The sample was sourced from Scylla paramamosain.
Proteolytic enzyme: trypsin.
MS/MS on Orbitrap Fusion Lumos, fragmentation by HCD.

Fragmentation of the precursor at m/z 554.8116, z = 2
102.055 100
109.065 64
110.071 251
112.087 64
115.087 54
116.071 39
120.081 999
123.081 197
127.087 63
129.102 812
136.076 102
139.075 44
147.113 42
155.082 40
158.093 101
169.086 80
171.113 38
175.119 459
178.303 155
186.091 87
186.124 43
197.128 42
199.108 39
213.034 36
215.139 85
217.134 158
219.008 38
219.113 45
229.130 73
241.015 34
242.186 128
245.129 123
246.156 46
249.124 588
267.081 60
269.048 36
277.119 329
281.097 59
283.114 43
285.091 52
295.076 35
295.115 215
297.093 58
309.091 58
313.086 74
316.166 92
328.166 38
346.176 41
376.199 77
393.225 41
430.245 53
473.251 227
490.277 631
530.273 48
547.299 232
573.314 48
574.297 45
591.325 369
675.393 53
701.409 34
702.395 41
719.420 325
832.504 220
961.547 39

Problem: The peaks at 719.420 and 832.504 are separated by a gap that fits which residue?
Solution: Subtraction gives 113.084, which matches the residue mass of leucine or isoleucine (L/I) (113.084).

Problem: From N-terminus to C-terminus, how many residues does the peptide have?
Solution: It has 9 residues.

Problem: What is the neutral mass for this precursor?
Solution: 1107.609 Da, calculated as (m/z − 1.00728) × 2.

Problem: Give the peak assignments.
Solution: 175.119 -> y1 +R, 246.156 -> y2 +A, 393.225 -> y3 +F, 490.277 -> y4 +P, 591.325 -> y5 +T, 719.420 -> y6 +K, 832.504 -> y7 +L, 961.547 -> y8 +E, 277.119 -> b2 +FE, 158.093 -> y1-NH3, 229.130 -> y2-NH3, 376.199 -> y3-NH3, 473.251 -> y4-NH3, 573.314 -> y5-H2O, 574.297 -> y5-NH3, 701.409 -> y6-H2O, 702.395 -> y6-NH3, 249.124 -> a2, 171.113 -> int TP-CO, 199.108 -> int TP, 217.134 -> int PF-CO, 219.113 -> int FA, 242.186 -> int LK, 245.129 -> int PF, 316.166 -> int PFA, 328.166 -> int TPF-H2O, 346.176 -> int TPF, 102.055 -> imm E, 112.087 -> imm R-NH3, 120.081 -> imm F

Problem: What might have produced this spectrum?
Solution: FELKTPFAR
Match confidence: high, 99%

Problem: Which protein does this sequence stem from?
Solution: Discoidal lipoprotein and beta-glucan binding protein (A0A7T1ND56), residues 3017 to 3025; it is shared, with other genes numbering 1.

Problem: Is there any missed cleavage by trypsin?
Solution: The number of missed sites is 1: after K4.

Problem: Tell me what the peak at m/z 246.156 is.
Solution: m/z 246.156 = y2; the last 2 residues (AR), charge 1+.

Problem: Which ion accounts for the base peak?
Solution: m/z 120.081 is assigned as imm F, that is, the immonium ion of phenylalanine.